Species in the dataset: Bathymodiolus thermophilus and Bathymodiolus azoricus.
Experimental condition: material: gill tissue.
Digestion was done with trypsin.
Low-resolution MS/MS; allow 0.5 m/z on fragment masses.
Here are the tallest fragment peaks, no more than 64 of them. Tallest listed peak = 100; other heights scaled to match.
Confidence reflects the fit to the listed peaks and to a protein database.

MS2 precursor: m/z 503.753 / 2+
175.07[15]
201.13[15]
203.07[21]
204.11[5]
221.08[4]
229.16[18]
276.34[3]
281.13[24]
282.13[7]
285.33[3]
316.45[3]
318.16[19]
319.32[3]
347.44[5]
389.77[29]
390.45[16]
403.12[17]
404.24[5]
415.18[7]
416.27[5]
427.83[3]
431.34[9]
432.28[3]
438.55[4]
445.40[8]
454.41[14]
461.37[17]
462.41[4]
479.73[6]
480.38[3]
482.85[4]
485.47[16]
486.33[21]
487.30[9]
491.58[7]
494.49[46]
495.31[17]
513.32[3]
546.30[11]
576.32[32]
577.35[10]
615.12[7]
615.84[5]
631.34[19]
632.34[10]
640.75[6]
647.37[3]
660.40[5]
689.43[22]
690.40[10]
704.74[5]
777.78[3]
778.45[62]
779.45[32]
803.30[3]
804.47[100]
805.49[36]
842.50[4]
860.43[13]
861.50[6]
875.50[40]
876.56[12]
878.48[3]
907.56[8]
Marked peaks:
- 778.45: y6
- 779.45: y6 M+1
- 389.77: y6(2+)
- 631.34: y5
- 229.16: b2
- 201.13: a2
- 454.41: y7(2+)
- 860.43: b7
- 632.34: y5 M+1
- 445.40: y7-H2O(2+)
- 907.56: y7
- 861.50: b7 M+1
- 660.40: b5
- 842.50: b7-H2O
- 513.32: b4
- 276.34: y2
Peptide candidates: {"VEFHFAEK": "very high"}
Calculated mass: 1005.4920 Da
Matched intensity: 28%
Neutral mass: 1005.491 Da
Stretches of unproven order: none